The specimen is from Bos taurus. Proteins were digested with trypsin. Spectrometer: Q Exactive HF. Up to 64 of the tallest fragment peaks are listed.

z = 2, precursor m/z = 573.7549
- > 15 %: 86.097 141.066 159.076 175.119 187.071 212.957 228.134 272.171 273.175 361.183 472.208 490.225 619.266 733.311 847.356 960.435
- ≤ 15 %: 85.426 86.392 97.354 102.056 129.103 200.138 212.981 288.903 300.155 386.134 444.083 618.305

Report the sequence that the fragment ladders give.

Precursor record: m/z 573.7549 | charge 2+ | neutral mass 1145.495 Da.

Reading the y ions from the C-terminus, with water plus a proton (19.018) as the start:
y1 175.119: +156.101 = R
y(n) 361.183: +186.064 = a mass that would fit W, or A + D, or E + G
y(n) 490.225: +129.042 = possibly E
y(n) 619.266: +129.041 = E
y(n) 733.311: +114.045 = N
y(n) 847.356: +114.045 = N
y(n) 960.435: +113.079 = L/I
Remaining mass between the last y ion and MH+: 186.07 = a mass that would fit W, or A + D, or E + G

The b series goes from the N-terminus, and its starting value is a proton (1.007):
b(n) 187.071: +186.064 = a mass that would fit W, or A + D, or E + G
b(n) 300.155: +113.084 = L/I

That gives [gap 186.064]LNNE[gap 129.042][gap 186.064]R; these steps do not settle the rest. L = Leu or Ile.

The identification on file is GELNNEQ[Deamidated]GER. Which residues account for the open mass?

The gap of 186.064 is GE, calculated 186.064.
The gap of 129.042 is Q[Deamidated], calculated 129.043.
The gap of 186.064 is GE, calculated 186.064.
The peptide's calculated mass is 1145.495 Da.

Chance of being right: 99%
Fragment annotation:
ion	m/z
immonium L/I	86.097
b2	187.071
y7	847.356
y6	733.311
y4	490.225
y5	619.266
y3	361.183
y1	175.119
y8	960.435
a2	159.076
int. LN	228.134
b3	300.155
immonium E	102.056
int. LN-CO	200.138